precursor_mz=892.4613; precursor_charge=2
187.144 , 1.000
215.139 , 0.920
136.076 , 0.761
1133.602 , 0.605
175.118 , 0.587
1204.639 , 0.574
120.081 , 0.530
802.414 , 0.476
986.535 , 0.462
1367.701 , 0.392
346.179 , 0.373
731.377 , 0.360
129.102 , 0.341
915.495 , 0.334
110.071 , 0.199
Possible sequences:
  TLMAYAFALAGNQEKR | 0.99
Matched intensity: 93% | Protein match: Murinoglobulin-1 (Mug1, Q03626) | Location: 1161-1176
Annotation:
mz,ion
120.081,F immonium
136.076,Y immonium
175.118,y1
187.144,a2
215.139,b2
346.179,b3
731.377,y6
802.414,y7
915.495,y8
986.535,y9
1133.602,y10
1204.639,y11
1367.701,y12

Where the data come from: Sample: Rattus norvegicus. Sample conditions: method: nanoLC-MS/MS, data-dependent acquisition, label-free. Proteins were digested with trypsin.